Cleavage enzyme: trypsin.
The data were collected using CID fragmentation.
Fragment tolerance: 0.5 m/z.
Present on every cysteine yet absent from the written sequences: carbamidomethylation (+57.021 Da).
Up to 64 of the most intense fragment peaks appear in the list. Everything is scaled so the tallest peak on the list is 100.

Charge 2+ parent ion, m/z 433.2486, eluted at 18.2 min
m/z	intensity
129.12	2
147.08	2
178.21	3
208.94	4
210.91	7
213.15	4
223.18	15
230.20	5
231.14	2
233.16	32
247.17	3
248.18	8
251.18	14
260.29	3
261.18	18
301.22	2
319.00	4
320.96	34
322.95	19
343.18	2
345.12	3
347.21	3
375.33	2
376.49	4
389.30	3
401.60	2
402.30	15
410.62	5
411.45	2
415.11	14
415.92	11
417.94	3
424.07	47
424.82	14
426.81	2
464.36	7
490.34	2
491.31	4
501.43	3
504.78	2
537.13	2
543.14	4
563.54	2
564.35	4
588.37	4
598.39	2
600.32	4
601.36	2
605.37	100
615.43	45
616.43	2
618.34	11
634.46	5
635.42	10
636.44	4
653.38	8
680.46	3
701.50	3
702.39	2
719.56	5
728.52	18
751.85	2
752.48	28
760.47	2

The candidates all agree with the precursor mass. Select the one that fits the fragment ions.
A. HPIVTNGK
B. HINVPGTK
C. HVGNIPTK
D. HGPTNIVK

B, sequence HINVPGTK.

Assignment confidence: secure
Fragment assignments: {"a2": 223.18, "y2-H2O": 230.20, "y2": 248.18, "b2": 251.18, "b3-H2O": 347.21, "y4": 402.30, "precursor-H2O 2+": 424.07, "b4": 464.36, "y5": 501.43, "y6-NH3": 598.39, "b6-H2O": 600.32, "y6": 615.43, "y6 iso1": 616.43, "b6": 618.34, "b7-H2O": 701.50, "b7": 719.56, "y7": 728.52}